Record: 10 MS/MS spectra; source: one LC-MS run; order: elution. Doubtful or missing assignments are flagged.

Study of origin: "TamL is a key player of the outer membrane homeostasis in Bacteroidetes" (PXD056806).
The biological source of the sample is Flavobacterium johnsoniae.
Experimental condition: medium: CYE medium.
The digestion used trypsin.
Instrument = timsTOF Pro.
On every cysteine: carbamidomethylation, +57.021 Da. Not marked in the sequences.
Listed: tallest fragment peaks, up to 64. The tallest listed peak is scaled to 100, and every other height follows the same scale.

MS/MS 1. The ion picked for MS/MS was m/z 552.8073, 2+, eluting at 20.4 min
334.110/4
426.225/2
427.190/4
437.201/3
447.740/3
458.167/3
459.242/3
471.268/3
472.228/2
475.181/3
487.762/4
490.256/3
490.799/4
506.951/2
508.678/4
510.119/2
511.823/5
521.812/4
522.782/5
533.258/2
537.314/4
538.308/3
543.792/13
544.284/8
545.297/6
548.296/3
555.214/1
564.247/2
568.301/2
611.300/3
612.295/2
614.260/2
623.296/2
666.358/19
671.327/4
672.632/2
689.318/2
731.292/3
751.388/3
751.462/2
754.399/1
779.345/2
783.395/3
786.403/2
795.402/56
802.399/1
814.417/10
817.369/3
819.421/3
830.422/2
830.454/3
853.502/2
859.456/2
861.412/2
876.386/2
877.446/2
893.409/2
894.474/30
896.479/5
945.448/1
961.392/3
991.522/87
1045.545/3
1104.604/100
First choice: unidentified

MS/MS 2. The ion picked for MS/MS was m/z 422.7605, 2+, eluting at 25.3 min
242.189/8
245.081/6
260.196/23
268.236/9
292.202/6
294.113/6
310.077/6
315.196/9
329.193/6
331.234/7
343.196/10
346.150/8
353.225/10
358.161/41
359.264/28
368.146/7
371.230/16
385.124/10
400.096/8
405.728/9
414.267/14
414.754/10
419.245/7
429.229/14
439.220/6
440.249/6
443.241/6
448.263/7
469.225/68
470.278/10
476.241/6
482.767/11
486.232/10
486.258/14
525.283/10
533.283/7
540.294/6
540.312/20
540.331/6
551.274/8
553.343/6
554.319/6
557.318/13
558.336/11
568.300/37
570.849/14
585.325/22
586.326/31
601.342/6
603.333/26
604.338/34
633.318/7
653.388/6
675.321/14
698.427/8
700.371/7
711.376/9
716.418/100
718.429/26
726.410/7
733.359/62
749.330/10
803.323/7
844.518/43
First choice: KLEDVLK (confidence 25%)
Identified fragments:
  242.189 b2
  260.196 y2
  353.225 b3-18
  358.161 internal LED
  359.264 y3
  371.230 b3
  469.225 b4-17
  486.258 b4
  568.300 b5-17
  585.325 b5
  603.333 y5
  716.418 y6
  844.518 parent

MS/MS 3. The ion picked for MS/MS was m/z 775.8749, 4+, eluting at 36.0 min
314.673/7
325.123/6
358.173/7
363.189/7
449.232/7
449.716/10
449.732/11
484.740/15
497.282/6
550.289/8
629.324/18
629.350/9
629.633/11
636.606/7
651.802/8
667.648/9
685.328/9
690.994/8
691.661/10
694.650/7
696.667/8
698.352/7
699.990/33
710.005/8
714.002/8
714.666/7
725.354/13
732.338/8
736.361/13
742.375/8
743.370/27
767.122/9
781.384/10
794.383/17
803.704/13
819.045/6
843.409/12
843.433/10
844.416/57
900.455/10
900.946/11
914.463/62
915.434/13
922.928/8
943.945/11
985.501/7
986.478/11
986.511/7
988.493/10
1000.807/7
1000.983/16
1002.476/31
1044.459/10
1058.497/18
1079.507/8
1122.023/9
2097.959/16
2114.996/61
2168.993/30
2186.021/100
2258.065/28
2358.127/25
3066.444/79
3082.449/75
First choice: not identified
Seems to contain ions of: TTAQIHTNYRDGLDVNSNNAATNPNGVNK, 4+, precursor 775.62. Ions: y8 843.433, y9 914.463, y10 985.501, b19 2114.996, b20 2186.021

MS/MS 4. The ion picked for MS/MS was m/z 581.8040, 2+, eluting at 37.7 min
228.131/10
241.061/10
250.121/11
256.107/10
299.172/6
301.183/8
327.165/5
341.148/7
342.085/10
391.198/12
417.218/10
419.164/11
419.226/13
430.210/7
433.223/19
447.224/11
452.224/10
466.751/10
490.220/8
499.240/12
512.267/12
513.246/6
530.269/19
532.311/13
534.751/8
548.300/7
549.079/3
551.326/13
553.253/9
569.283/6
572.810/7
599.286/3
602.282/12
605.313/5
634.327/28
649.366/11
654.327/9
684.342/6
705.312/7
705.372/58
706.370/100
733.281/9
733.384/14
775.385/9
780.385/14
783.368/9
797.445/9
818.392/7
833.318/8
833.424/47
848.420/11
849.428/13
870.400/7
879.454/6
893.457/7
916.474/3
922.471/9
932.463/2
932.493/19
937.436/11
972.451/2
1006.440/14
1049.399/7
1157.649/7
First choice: VMVQASPQFR (confidence 75%)
Identified fragments:
  299.172 internal VQA
  417.218 y7^2
  430.210 internal MVQA
  433.223 y3-17
  466.751 y8^2
  530.269 y4-17
  599.286 b6-17
  634.327 y5
  705.372 y6
  833.424 y7
  932.493 y8

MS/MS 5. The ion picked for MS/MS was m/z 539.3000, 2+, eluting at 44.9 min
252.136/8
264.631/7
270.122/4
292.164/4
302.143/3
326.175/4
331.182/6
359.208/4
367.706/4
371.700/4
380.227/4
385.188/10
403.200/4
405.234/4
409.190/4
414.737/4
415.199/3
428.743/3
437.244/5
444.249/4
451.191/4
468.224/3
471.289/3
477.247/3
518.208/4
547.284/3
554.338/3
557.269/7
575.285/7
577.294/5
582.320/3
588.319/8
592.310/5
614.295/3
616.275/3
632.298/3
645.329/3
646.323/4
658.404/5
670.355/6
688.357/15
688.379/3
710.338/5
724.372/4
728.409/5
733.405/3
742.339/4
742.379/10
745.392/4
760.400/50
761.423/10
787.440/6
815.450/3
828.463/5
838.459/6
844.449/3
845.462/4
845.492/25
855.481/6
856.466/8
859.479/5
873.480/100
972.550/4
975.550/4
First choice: unknown

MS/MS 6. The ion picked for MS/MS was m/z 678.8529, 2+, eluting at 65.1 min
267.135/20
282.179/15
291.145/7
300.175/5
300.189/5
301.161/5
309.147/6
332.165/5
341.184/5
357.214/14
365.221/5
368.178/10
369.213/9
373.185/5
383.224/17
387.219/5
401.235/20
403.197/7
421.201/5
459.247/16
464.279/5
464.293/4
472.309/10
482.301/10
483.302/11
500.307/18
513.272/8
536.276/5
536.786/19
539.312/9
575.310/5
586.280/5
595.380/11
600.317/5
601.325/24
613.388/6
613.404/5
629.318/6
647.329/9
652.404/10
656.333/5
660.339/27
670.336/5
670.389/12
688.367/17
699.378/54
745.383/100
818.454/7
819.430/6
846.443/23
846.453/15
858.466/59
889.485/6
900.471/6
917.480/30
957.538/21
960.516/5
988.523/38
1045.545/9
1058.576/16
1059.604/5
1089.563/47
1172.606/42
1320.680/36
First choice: no confident match
Seems to contain ions of: LSVTVIGSPITDR, 2+, precursor 679.39. Ions: b5 500.307, b6 613.388, y6 688.367, y7 745.383, y8 858.466, y9 957.538

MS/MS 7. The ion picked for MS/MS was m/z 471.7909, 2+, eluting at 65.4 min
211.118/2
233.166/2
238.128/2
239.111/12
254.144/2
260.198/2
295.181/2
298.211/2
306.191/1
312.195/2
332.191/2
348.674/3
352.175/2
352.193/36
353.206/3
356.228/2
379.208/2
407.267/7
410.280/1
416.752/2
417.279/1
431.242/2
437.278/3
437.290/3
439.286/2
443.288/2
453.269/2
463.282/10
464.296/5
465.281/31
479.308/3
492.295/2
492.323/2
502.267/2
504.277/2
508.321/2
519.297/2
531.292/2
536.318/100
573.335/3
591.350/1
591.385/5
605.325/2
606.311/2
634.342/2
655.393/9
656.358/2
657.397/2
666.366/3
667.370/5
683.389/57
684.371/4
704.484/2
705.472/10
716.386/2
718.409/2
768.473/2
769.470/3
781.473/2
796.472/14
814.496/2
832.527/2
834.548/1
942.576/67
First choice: no confident match

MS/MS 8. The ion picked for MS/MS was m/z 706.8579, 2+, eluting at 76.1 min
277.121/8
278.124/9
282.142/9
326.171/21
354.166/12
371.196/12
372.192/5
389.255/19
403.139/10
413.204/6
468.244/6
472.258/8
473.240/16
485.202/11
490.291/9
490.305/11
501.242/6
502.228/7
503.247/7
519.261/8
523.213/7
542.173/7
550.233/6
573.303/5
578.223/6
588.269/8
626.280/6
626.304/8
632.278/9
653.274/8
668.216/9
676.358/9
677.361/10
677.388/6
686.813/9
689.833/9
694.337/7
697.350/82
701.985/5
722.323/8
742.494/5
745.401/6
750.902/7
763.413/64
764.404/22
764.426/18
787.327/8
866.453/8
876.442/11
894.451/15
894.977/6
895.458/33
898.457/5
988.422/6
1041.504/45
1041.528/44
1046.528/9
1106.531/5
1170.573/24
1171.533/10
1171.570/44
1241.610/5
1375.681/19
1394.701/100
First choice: unidentified

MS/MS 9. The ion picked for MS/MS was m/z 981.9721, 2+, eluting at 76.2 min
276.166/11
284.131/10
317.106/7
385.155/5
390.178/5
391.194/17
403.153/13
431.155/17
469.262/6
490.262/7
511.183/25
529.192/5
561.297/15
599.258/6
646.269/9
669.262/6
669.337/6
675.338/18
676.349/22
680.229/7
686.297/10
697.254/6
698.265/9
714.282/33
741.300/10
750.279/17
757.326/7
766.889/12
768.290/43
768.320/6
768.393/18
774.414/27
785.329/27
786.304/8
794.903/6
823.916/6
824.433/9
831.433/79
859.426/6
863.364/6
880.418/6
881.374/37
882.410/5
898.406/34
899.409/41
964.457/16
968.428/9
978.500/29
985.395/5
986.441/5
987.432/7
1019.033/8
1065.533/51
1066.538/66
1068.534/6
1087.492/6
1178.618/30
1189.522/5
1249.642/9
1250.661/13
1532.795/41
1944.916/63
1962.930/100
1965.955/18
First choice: ERLGGYNKM(+15.99)NYMVSER (confidence 30%)
Identified fragments:
  391.194 y3
  490.262 y4
  676.349 b6
  881.374 y7-17
  898.406 y7
  1065.533 b9
  1066.538 b9 isotope
  1962.930 parent

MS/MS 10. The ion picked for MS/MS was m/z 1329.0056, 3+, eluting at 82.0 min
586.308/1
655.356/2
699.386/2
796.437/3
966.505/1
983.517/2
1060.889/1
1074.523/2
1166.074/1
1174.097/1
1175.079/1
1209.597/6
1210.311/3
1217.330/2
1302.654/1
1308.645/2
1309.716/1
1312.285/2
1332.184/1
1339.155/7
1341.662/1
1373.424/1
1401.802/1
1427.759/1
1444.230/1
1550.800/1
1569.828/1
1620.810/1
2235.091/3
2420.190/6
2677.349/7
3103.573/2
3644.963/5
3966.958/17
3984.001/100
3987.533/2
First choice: none found